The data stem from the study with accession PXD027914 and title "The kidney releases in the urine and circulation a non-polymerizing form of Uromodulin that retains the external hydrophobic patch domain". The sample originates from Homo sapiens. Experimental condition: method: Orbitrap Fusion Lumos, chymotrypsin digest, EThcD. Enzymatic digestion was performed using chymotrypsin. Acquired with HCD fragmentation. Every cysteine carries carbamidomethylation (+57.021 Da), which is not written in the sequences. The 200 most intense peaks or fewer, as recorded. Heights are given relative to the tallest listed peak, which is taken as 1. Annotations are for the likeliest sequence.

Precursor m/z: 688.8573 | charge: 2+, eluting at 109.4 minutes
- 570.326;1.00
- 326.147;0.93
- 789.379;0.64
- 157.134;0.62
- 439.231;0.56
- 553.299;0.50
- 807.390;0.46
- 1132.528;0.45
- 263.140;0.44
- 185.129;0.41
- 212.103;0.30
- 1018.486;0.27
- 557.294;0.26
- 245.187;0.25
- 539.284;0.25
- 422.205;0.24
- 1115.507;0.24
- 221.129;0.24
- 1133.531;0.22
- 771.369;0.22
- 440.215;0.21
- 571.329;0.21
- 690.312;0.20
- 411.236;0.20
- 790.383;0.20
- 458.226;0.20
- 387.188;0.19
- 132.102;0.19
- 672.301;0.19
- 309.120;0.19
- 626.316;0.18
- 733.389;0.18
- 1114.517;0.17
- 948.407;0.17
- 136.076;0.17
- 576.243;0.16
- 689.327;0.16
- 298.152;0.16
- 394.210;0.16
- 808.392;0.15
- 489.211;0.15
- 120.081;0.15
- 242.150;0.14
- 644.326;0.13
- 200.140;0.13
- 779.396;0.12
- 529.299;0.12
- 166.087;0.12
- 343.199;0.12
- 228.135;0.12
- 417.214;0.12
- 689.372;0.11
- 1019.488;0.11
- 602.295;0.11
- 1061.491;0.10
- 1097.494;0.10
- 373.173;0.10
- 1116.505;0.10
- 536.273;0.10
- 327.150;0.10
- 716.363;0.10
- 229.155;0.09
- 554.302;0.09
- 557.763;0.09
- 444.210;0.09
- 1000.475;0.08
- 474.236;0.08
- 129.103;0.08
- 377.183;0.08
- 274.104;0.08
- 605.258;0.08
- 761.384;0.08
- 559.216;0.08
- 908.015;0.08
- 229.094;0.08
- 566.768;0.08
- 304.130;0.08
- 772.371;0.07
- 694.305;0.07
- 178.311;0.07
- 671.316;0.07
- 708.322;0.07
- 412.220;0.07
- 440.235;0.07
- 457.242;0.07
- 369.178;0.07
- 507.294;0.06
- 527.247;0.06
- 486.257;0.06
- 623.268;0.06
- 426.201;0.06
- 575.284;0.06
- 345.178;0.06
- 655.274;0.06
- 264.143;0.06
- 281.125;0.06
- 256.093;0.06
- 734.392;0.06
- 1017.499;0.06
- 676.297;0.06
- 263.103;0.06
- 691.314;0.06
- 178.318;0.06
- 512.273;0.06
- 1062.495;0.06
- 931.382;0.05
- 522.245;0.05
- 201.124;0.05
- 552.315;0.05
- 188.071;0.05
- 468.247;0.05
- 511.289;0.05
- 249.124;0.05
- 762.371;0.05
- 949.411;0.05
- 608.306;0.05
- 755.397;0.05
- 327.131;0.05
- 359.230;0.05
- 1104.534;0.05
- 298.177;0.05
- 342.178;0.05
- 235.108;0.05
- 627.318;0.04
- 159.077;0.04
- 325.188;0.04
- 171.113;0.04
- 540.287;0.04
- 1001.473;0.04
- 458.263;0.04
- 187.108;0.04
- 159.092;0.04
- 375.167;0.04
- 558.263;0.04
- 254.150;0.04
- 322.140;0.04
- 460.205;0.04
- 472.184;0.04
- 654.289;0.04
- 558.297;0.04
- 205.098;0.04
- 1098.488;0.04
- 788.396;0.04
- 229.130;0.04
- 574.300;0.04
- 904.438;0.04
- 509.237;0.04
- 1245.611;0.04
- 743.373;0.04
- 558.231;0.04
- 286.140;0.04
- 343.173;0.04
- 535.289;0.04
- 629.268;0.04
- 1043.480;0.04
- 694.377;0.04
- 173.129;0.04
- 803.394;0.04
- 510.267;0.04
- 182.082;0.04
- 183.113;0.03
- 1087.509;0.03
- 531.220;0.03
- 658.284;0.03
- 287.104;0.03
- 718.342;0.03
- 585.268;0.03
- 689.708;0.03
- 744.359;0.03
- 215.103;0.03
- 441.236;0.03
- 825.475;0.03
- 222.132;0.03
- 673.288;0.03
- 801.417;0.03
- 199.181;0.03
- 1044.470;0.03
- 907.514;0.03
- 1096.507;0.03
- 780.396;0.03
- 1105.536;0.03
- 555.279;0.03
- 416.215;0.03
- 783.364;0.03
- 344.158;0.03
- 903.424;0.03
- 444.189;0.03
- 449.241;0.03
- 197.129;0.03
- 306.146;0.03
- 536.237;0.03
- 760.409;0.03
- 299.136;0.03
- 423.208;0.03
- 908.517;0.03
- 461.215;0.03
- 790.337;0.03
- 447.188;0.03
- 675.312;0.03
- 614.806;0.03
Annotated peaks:
m/z 132.10: y1
m/z 136.08: Imm-Y
m/z 157.13: a2
m/z 159.08: internal GT
m/z 171.11: internal LG
m/z 185.13: b2
m/z 187.11: internal VS
m/z 200.14: internal NL-CO
m/z 212.10: internal PN
m/z 215.10: internal N(deam)V
m/z 228.14: internal NL
m/z 229.09: internal NN
m/z 242.15: b3
m/z 245.19: y2
m/z 256.09: internal GTN(deam)-H2O
m/z 274.10: internal GTN(deam)
m/z 325.19: b4-H2O
m/z 326.15: internal PNN
m/z 327.15: internal PNN M+1
m/z 342.18: internal NNL
m/z 343.20: b4
m/z 359.23: y3
m/z 373.17: internal GTN(deam)V
m/z 375.17: internal YPN
m/z 387.19: internal LGTN(deam)
m/z 439.23: internal PNNL
m/z 440.22: b5-H2O
m/z 440.24: internal PNNL M+1
m/z 441.24: internal PNNL M+2
m/z 458.23: b5
m/z 489.21: internal YPNN
m/z 529.30: a6
m/z 539.28: b6-H2O
m/z 540.29: b6-H2O M+1
m/z 553.30: y5-NH3
m/z 554.30: y5-NH3 M+1
m/z 557.29: b6
m/z 570.33: y5
m/z 571.33: y5 M+1
m/z 626.32: b7-H2O
m/z 627.32: b7-H2O M+1
m/z 644.33: b7
m/z 716.36: y6-NH3
m/z 733.39: y6
m/z 734.39: y6 M+1
m/z 779.40: a8
m/z 780.40: a8 M+1
m/z 789.38: b8-H2O
m/z 790.38: b8-H2O M+1
m/z 803.39: y7-NH3
m/z 807.39: b8
m/z 808.39: b8 M+1
m/z 904.44: b9
m/z 1000.48: b10-H2O
m/z 1001.47: b10-H2O M+1
m/z 1017.50: y9-NH3
m/z 1018.49: b10
m/z 1019.49: b10 M+1
m/z 1104.53: a11
m/z 1105.54: a11 M+1
m/z 1114.52: b11-H2O
m/z 1115.51: b11-NH3
m/z 1116.51: b11-NH3 M+1
m/z 1132.53: b11
m/z 1133.53: b11 M+1
m/z 1245.61: b12
Likeliest peptide: ALGTN(deam)VSYPNNLL
Estimated probability: 95%
Mods: deamidation on N5
Molecular formula: C61H97N15O21
Mass error: +1.2 ppm
Intensity explained: 58%
Backbone bonds with an ion: 11 of 12
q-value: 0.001
Protein: Beta-1,4-glucuronyltransferase 1 (B4GAT1, O43505)
Residues: 200-212
Protein's organism: Homo sapiens
Residues the ladder does not order: A1-L2